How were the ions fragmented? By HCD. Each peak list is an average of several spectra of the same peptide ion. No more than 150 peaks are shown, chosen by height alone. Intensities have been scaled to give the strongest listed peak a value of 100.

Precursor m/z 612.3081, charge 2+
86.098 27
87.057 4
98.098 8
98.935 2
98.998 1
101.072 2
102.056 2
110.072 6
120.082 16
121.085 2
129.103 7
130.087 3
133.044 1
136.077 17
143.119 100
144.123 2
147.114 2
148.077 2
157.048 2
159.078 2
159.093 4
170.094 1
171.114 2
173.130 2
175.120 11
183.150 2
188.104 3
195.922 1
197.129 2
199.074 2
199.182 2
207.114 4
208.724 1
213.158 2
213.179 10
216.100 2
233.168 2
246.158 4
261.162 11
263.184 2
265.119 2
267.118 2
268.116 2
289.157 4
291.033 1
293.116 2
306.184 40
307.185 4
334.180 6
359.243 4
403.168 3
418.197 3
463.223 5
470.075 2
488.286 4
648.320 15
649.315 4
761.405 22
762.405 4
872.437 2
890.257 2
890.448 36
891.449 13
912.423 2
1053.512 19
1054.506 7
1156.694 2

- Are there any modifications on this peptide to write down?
  Yes, record carbamidomethylation on the N-terminus and carbamidomethylation on C5.

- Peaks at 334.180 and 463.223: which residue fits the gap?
  The spacing of 129.043 matches glutamate (E), whose residue mass is 129.043.

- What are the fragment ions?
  [(86.098, "L/I immonium"), (102.056, "E immonium"), (133.044, "C(cam) immonium"), (136.077, "Y immonium"), (143.119, "a1"), (144.123, "a1 isotope"), (171.114, "b1"), (175.120, "y1"), (246.158, "y2"), (265.119, "int YE-CO"), (293.116, "int YE"), (306.184, "a2"), (307.185, "a2 isotope"), (334.180, "b2"), (359.243, "y3"), (403.168, "int ELC(cam)"), (463.223, "b3"), (488.286, "y4"), (648.320, "y5"), (649.315, "y5 isotope"), (761.405, "y6"), (762.405, "y6 isotope"), (872.437, "y7-H2O"), (890.448, "y7"), (891.449, "y7 isotope"), (1053.512, "y8"), (1054.506, "y8 isotope")]

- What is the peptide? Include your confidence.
  * (cam)-LYELC(cam)EIAR (0.99)